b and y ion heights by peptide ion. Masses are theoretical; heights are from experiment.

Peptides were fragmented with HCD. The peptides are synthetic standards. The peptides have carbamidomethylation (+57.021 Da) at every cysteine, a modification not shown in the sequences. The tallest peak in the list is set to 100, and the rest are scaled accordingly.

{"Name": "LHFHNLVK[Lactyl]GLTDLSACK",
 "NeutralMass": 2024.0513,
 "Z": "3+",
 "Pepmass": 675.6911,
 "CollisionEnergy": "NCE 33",
 "peakList": [[147.113, 16, "y1"], [251.150, 35, "b2"], [268.142, 3, "b4^2+"], [325.164, 100, "b5^2+"], [381.706, 95, "b6^2+"], [397.689, 9, "y7^2+"], [398.219, 20, "b3"], [431.240, 12, "b7^2+"], [482.742, 3, "y9^2+"], [531.298, 21, "b8^2+"], [535.278, 18, "b4"], [559.809, 40, "b9^2+"], [649.320, 59, "b5"], [724.388, 6, "b12^2+"], [745.898, 4, "y13^2+"], [762.405, 71, "b6"], [861.473, 77, "b7"], [964.477, 23, "y9"], [1061.589, 12, "b8"], [1118.611, 25, "b9"], [1231.695, 3, "b10"]]}

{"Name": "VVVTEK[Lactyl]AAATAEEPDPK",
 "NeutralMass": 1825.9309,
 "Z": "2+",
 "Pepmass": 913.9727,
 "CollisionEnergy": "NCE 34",
 "peakList": [[147.113, 31, "y1"], [199.144, 55, "b2"], [244.166, 100, "y2"], [298.213, 12, "b3"], [399.260, 14, "b4"], [456.245, 43, "y4"], [585.288, 11, "y5"], [785.368, 11, "y7"], [957.452, 29, "y9"], [1028.490, 35, "y10"], [1099.527, 27, "y11"]]}

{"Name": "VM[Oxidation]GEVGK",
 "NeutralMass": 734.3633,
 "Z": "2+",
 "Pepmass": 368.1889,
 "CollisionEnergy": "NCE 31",
 "peakList": [[147.113, 16, "y1"], [204.134, 37, "y2"], [247.111, 14, "b2"], [303.203, 33, "y3"], [304.133, 5, "b3"], [318.655, 13, "y6^2+"], [432.245, 2, "y4"], [433.175, 13, "b4"], [489.267, 100, "y5"], [532.244, 1, "b5"], [636.302, 79, "y6"]]}

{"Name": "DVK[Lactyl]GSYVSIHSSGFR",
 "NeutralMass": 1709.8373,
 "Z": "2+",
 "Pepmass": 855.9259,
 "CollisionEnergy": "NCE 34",
 "peakList": [[175.119, 29, "y1"], [215.103, 7, "b2"], [379.209, 4, "y3"], [415.219, 23, "b3"], [466.241, 12, "y4"], [472.240, 6, "b4"], [495.262, 3, "y9^2+"], [553.273, 23, "y5"], [559.272, 4, "b5"], [576.793, 3, "y10^2+"], [620.309, 5, "y11^2+"], [648.820, 3, "y12^2+"], [690.332, 43, "y6"], [748.878, 21, "y13^2+"], [803.416, 17, "y7"], [821.404, 3, "b7"], [890.448, 66, "y8"], [989.516, 40, "y9"], [1152.580, 33, "y10"], [1239.612, 30, "y11"], [1296.633, 100, "y12"], [1496.749, 12, "y13"]]}

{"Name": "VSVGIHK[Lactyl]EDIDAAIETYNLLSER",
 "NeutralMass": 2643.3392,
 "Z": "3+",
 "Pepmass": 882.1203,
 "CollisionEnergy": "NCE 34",
 "peakList": [[175.119, 41, "y1"], [187.108, 12, "b2"], [304.162, 11, "y2"], [343.198, 11, "b4"], [391.194, 41, "y3"], [504.278, 29, "y4"], [519.267, 8, "b9^2+"], [593.341, 11, "b6"], [617.362, 15, "y5"], [633.322, 26, "b11^2+"], [668.841, 11, "b12^2+"], [704.359, 5, "b13^2+"], [731.405, 36, "y6"], [793.457, 13, "b7"], [894.468, 48, "y7"], [922.499, 5, "b8"], [995.516, 79, "y8"], [1037.526, 25, "b9"], [1124.558, 100, "y9"], [1127.584, 12, "b20^2+"], [1150.610, 17, "b10"], [1151.582, 13, "y19^2+"], [1237.642, 37, "y10"], [1265.637, 18, "b11"], [1308.679, 17, "y11"], [1336.674, 15, "b12"], [1379.717, 7, "y12"], [1407.711, 34, "b13"], [1520.796, 7, "b14"]]}

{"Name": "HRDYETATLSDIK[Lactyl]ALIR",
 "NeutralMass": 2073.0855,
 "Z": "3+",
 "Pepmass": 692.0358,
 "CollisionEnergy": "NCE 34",
 "peakList": [[175.119, 51, "y1"], [288.203, 13, "y2"], [351.154, 10, "b5^2+"], [401.287, 9, "y3"], [401.678, 30, "b6^2+"], [437.196, 24, "b7^2+"], [472.324, 39, "y4"], [487.720, 18, "b8^2+"], [645.291, 6, "b11^2+"], [672.440, 42, "y5"], [701.300, 19, "b5"], [785.524, 33, "y6"], [802.348, 8, "b6"], [873.385, 26, "b7"], [900.551, 40, "y7"], [974.433, 12, "b8"], [987.583, 100, "y8"], [1100.667, 27, "y9"], [1201.715, 10, "y10"], [1289.576, 14, "b11"]]}

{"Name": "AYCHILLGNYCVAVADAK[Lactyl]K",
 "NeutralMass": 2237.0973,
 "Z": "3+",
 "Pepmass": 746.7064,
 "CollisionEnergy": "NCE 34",
 "peakList": [[147.113, 18, "y1"], [235.108, 7, "b2"], [347.229, 38, "y2"], [418.266, 31, "y3"], [533.293, 31, "y4"], [604.330, 73, "y5"], [703.398, 57, "y6"], [774.436, 100, "y7"], [873.504, 40, "y8"], [928.471, 40, "b8"], [1002.506, 4, "y17^2+"]]}

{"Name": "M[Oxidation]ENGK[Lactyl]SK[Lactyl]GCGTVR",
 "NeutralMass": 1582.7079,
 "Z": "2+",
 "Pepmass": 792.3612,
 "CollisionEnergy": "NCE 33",
 "peakList": [[175.119, 100, "y1"], [277.085, 36, "b2"], [432.257, 24, "y4"], [448.150, 12, "b4"], [1193.594, 24, "y10"]]}

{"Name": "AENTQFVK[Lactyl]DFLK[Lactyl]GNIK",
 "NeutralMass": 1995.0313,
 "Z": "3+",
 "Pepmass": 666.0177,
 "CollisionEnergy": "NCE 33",
 "peakList": [[147.113, 22, "y1"], [201.087, 23, "b2"], [260.197, 12, "y2"], [315.130, 9, "b3"], [316.192, 6, "y5^2+"], [372.734, 9, "y6^2+"], [374.240, 22, "y3"], [416.178, 11, "b4"], [431.261, 77, "y4"], [446.269, 3, "y7^2+"], [544.236, 16, "b5"], [603.840, 7, "y9^2+"], [631.377, 100, "y5"], [653.374, 2, "y10^2+"], [691.305, 16, "b6"], [744.461, 57, "y6"], [790.373, 10, "b7"], [891.530, 40, "y7"], [990.489, 2, "b8"], [1006.557, 71, "y8"], [1105.516, 6, "b9"], [1206.673, 28, "y9"], [1305.741, 6, "y10"], [1452.810, 3, "y11"]]}

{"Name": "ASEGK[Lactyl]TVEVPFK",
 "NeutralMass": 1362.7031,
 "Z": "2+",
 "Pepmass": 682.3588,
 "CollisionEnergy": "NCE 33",
 "peakList": [[147.113, 13, "y1"], [159.076, 9, "b2"], [288.119, 2, "b3"], [294.181, 12, "y2"], [345.140, 2, "b4"], [391.234, 100, "y3"], [490.302, 21, "y4"], [510.292, 1, "y8^2+"], [545.257, 3, "b5"], [619.345, 14, "y5"], [646.304, 2, "b6"], [646.840, 1, "y11^2+"], [718.413, 18, "y6"], [745.373, 1, "b7"], [819.461, 47, "y7"], [874.415, 2, "b8"], [1019.577, 7, "y8"], [1076.599, 21, "y9"], [1205.641, 5, "y10"], [1292.673, 1, "y11"]]}

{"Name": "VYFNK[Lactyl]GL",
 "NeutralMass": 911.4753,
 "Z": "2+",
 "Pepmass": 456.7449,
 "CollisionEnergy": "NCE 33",
 "peakList": [[132.102, 100, "y1"], [189.123, 46, "y2"], [263.139, 88, "b2"], [389.239, 35, "y3"], [410.207, 16, "b3"], [524.250, 26, "b4"], [650.351, 25, "y5"]]}

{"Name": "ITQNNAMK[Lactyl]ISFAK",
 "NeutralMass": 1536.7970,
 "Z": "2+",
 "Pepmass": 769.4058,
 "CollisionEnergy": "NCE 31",
 "peakList": [[147.113, 33, "y1"], [215.139, 24, "b2"], [218.150, 45, "y2"], [365.218, 27, "y3"], [383.229, 3, "y6^2+"], [448.749, 3, "y7^2+"], [452.250, 100, "y4"], [457.241, 5, "b4"], [484.268, 2, "y8^2+"], [541.289, 3, "y9^2+"], [565.334, 54, "y5"], [571.283, 6, "b5"], [598.311, 3, "y10^2+"], [642.321, 7, "b6"], [662.340, 5, "y11^2+"], [696.353, 1, "b12^2+"], [765.451, 52, "y6"], [773.361, 2, "b7"], [896.491, 53, "y7"], [967.528, 35, "y8"], [973.477, 3, "b8"], [1081.571, 33, "y9"], [1086.561, 1, "b9"], [1173.593, 1, "b10"], [1195.614, 50, "y10"], [1320.662, 1, "b11"], [1323.673, 13, "y11"], [1424.720, 5, "y12"]]}

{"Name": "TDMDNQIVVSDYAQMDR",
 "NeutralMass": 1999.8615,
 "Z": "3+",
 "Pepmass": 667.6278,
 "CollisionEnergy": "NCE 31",
 "peakList": [[175.119, 100, "y1"], [217.082, 10, "b2"], [290.146, 1, "y2"], [310.645, 3, "y5^2+"], [348.122, 2, "b3"], [421.186, 25, "y3"], [463.149, 10, "b4"], [493.206, 2, "y8^2+"], [549.245, 24, "y4"], [620.282, 41, "y5"], [705.251, 32, "b6"], [783.345, 33, "y6"], [818.335, 13, "b7"], [898.372, 22, "y7"], [917.403, 3, "b8"], [985.404, 38, "y8"], [1016.472, 2, "b9"], [1084.473, 26, "y9"], [1424.684, 5, "y12"]]}